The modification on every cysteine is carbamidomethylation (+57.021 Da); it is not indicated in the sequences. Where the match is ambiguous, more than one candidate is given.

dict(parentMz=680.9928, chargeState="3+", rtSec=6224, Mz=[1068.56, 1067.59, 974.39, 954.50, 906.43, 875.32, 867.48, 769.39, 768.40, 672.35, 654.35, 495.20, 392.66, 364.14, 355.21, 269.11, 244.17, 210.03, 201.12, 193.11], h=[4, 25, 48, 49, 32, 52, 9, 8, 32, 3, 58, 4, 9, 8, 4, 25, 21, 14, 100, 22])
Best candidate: HMPEYCGVISVNPTTHAK, high, 99%
Modified residues: only the fixed ones | Mass error: +0.4 ppm | Explained intensity: 77% | Cleavages seen: 9 of 17 | Protein match: tRNA sulfurtransferase (thiI, Q88CY4) | Taxon: Pseudomonas putida | Observed mass: 2039.957 Da | Order not shown by the fragments: H1-M2, P3-E4, Y5-G7, P13-T15, H16-K18
Matched peaks: 201.12 (y(2)-NH3) | 654.35 (y(6)) | 875.32 (b(7)) | 954.50 (y(9)) | 974.39 (b(8)) | 768.40 (y(7)) | 1067.59 (y(10)) | 269.11 (b(2)) | 867.48 (y(8)) | 495.20 (b(4)) | 355.21 (y(3))

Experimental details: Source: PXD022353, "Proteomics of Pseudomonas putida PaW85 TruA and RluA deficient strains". The analysed material came from Pseudomonas putida KT2440. Conditions of this sample: strain: PaW85 (KT2440 isogenic); material: whole cells; genotype: rluA deletion; medium: M9 glucose + casamino acids; time: mid-log phase. Peptides were produced with trypsin as the protease. Which instrument? LTQ Orbitrap XL.